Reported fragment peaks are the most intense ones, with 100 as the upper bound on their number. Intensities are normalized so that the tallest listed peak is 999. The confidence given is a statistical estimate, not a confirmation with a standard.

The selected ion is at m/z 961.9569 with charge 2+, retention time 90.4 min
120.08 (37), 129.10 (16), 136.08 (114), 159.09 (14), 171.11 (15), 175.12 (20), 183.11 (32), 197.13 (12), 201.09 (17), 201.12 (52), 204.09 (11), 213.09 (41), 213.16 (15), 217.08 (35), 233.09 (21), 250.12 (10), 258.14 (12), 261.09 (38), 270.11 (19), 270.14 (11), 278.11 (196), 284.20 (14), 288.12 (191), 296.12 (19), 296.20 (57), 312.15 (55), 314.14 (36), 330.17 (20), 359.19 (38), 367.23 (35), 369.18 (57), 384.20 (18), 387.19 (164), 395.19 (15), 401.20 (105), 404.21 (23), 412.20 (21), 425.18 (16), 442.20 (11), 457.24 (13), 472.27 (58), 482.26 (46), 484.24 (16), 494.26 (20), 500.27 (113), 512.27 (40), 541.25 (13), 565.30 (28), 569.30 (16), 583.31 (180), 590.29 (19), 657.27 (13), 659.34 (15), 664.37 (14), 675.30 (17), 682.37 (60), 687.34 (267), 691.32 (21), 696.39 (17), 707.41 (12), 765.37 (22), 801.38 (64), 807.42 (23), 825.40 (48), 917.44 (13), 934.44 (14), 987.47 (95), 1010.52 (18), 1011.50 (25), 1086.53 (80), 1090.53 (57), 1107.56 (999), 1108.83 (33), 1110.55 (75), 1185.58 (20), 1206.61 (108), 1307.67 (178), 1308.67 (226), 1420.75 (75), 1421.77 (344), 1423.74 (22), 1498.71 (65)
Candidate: YNFPDTVVWNPWQEK, 0.99
Molecular formula: C92H123N21O25
Calculated monoisotopic mass: 1921.8999 Da
Mass error: -0.3 ppm
Explained intensity: 26%
Cleavages seen: 9 of 14
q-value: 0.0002
Assigned peaks:
immonium F 120.08
y1-H2O 129.10
immonium Y 136.08
immonium W 159.09
a2 250.12
y2-H2O 258.14
b2-NH3 261.09
b2 278.11
internal-PDT-H2O 296.12
internal-PDT 314.14
y3-NH3 387.19
y3 404.21
internal-PWQ 412.20
b3 425.18
internal-PDTVV 512.27
y4 590.29
y5 687.34
y6 801.38
y7 987.47
y8 1086.53
y9 1185.58
y12 1498.71
Likely co-fragmented peptide: ISEAVITVPGFFNQIER, charge 2, m/z 960.51; its peaks: y1 175.12, b2 201.12, b3 330.17, b4 401.20, b5 500.27, y9 1107.56, y10 1206.61, y11 1307.67, y12 1420.75

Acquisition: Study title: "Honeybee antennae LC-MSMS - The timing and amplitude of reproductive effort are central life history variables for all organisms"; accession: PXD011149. The biological source of the sample is Apis mellifera. Proteins were cut into peptides with trypsin. The mass spectrometer used for acquisition was Q Exactive.